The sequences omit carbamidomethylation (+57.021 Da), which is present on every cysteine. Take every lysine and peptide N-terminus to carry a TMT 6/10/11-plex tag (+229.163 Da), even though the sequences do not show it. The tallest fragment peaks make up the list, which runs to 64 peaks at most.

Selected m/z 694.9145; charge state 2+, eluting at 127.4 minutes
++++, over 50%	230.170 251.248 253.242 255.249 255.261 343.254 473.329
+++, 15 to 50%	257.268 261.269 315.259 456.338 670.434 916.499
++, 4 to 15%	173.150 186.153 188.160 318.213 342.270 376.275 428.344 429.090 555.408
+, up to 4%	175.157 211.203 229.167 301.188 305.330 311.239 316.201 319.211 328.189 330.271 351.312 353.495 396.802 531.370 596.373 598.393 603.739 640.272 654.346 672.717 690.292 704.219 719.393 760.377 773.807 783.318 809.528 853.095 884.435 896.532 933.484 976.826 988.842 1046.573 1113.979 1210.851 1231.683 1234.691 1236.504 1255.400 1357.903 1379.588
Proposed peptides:
1. LLVDMDPK, 98%
Elemental formula: C57[13C]8H111N11[15N]2O17S | Calculated monoisotopic mass: 1387.8151 Da | Precursor mass error: -0.4 ppm | Matched intensity: 47% | Protein: Mitochondrial enolase superfamily member 1 (A0A3Q2FF81) | Position in protein: 134-141 | Stretches of unproven order: M5-D6
Fragment ions:
| m/z | ion |
|---|---|
| 376.275 | y1 |
| 473.329 | y2 |
| 719.393 | y4 |
| 933.484 | y6 |
| 1046.573 | y7 |
| 343.254 | b1 |
| 456.338 | b2 |
| 555.408 | b3 |
| 670.434 | b4 |
| 916.499 | b6 |
| 315.259 | a1 |
| 428.344 | a2 |
| 328.189 | internal LVD |
| 230.170 | tag ion |

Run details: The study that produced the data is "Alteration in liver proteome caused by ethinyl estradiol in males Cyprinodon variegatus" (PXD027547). The origin of the sample is Cyprinodon variegatus. Experimental condition: run type: fraction series; material: liver; sex: male; TMT mix: 5 ethinyl estradiol 100 ng/L pools and 5 solvent control (DMSO) pools; time: 7 days exposure. Protease for the digest: trypsin. Measurements were performed with LTQ Orbitrap Elite as the instrument.